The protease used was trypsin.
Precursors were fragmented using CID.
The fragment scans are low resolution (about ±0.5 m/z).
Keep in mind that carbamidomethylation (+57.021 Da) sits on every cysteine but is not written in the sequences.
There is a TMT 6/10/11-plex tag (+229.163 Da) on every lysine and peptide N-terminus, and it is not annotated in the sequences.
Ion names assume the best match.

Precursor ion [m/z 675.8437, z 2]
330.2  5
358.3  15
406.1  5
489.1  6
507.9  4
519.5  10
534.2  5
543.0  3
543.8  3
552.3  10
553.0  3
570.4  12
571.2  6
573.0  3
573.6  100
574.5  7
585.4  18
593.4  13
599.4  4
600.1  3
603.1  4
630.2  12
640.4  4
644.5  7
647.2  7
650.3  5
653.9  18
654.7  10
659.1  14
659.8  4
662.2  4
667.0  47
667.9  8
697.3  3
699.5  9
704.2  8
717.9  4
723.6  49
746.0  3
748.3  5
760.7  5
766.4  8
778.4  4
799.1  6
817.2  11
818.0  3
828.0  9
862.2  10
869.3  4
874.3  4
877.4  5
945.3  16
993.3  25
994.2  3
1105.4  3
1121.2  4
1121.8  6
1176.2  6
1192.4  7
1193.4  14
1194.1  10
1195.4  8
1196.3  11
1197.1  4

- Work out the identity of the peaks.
  y(3) +CAR 406.1
y(5) +LQ 647.2
y(6) +T 748.3
y(7) +N 862.2
y(8) +M 993.3
b(2) +QM 489.1
b(3) +N 603.1
b(4) +T 704.2
b(5) +L 817.2
b(6) +Q 945.3
b(7) +C 1105.4
y(5)-17 630.2
a(1) 330.2
parent-18^2 667.0
b(5) isotope 818.0
y(8) isotope 994.2

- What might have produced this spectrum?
    QMNTLQCAR	high

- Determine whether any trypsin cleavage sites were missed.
  No missed cleavages.

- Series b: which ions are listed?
  b2, b3, b4, b5, b6 and b7.

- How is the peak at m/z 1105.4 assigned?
  m/z 1105.4 represents b(7), namely the first 7 residues (QMNTLQC), charge 1+.